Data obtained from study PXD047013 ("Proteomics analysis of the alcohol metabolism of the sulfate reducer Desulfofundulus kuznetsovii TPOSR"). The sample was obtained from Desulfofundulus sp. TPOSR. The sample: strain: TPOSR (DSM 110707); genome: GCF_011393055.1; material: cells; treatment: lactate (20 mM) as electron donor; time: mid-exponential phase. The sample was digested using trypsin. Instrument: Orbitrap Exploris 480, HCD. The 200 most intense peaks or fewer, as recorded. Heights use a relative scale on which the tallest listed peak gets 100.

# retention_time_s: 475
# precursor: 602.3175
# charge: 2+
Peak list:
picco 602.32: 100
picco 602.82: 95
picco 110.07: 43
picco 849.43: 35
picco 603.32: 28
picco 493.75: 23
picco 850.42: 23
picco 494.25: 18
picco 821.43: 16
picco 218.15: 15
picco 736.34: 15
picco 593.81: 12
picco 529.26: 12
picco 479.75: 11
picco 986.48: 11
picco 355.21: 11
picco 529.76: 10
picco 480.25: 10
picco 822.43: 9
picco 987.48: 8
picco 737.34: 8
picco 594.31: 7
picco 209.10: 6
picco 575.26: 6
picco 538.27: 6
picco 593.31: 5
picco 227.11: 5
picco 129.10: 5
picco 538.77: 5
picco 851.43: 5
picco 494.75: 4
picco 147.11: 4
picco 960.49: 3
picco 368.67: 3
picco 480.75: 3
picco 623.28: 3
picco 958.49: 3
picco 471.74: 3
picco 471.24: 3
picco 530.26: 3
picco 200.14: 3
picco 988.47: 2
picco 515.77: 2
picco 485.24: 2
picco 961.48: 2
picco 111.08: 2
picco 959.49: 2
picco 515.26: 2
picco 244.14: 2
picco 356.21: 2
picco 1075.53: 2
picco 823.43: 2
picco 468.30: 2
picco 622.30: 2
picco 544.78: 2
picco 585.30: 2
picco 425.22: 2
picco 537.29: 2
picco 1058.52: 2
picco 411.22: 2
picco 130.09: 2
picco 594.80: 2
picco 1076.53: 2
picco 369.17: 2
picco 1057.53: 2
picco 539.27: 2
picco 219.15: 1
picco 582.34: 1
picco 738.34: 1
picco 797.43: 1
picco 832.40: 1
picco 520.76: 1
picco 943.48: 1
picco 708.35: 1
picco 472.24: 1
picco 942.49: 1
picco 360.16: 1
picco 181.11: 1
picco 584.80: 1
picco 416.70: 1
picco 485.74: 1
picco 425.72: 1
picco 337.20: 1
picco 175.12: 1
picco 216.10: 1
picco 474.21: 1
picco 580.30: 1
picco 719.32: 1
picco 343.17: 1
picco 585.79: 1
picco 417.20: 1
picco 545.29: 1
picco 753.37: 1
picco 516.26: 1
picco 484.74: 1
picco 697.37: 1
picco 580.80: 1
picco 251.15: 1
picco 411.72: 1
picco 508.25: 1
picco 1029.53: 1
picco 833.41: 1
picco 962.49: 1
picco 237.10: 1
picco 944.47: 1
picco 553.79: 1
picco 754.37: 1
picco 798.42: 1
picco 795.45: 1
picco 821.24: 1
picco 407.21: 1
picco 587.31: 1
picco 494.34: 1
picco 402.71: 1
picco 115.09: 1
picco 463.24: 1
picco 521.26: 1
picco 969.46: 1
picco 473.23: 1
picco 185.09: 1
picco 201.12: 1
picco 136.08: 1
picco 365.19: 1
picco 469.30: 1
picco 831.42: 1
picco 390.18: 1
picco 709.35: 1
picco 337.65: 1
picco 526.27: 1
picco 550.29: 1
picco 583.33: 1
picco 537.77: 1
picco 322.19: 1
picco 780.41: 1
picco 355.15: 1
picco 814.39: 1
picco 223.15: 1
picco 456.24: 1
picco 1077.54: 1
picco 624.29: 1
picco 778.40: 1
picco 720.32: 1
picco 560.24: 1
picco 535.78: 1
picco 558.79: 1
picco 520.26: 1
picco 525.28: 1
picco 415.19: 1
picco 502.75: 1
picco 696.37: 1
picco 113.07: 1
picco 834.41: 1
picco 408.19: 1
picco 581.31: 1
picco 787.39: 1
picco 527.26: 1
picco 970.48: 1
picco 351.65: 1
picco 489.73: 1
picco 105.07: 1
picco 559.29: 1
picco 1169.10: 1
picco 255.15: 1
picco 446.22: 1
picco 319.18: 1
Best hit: SRYTNNLHAK
Estimated confidence: almost certain, 99%
Monoisotopic mass: 1202.6156 Da
Matched intensity: 85%
Cleavages seen: 8 of 9
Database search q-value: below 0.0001
Observed mass: 1202.620 Da
Peak annotations: 110.07 [imm H], 111.08 [imm H iso1], 129.10 [y1-H2O], 130.09 [y1-NH3], 136.08 [imm Y], 147.11 [y1], 181.11 [int(HA-CO)], 200.14 [y2-H2O], 201.12 [y2-NH3], 209.10 [int(HA)], 216.10 [int(TN)], 218.15 [y2], 219.15 [y2 iso1], 223.15 [int(LH-CO)], 227.11 [b2-NH3], 244.14 [b2], 251.15 [int(LH)], 322.19 [int(LHA)], 337.20 [y3-H2O], 355.21 [y3], 356.21 [y3 iso1], 360.16 [b6-NH3^2], 365.19 [int(NLH)], 368.67 [b6^2], 369.17 [b6^2 iso1], 390.18 [b3-NH3], 407.21 [b3], 416.70 [b7-NH3^2], 425.22 [b7^2], 425.72 [b7^2 iso1], 468.30 [y4], 469.30 [y4 iso1], 484.74 [b8-H2O^2], 485.24 [b8-NH3^2], 485.74 [b8-NH3^2 iso1], 493.75 [b8^2], 494.25 [b8^2 iso1], 494.75 [b8^2 iso2], 508.25 [b4], 520.26 [b9-H2O^2], 520.76 [b9-NH3^2], 521.26 [b9-NH3^2 iso1], 529.26 [b9^2], 529.76 [b9^2 iso1], 530.26 [b9^2 iso2], 550.29 [y9-NH3^2], 582.34 [y5], 593.31 [precursor-H2O^2], 593.81 [precursor-NH3^2], 594.31 [precursor-NH3^2 iso1], 594.80 [precursor-NH3^2 iso2], 602.32 [precursor^2], 602.82 [precursor^2 iso1], 603.32 [precursor^2 iso2], 622.30 [b5], 696.37 [y6], 708.35 [a6], 709.35 [a6 iso1], 719.32 [b6-NH3], 720.32 [b6-NH3 iso1], 736.34 [b6], 737.34 [b6 iso1], 738.34 [b6 iso2], 797.43 [y7], 821.43 [a7], 822.43 [a7 iso1], 823.43 [a7 iso2], 831.42 [b7-H2O], 832.40 [b7-NH3], 849.43 [b7], 850.42 [b7 iso1], 851.43 [b7 iso2], 942.49 [y8-H2O], 943.48 [y8-H2O iso1], 958.49 [a8], 959.49 [a8 iso1], 960.49 [y8], 961.48 [y8 iso1], 962.49 [y8 iso2], 969.46 [b8-NH3], 986.48 [b8], 987.48 [b8 iso1], 1029.53 [a9], 1057.53 [b9]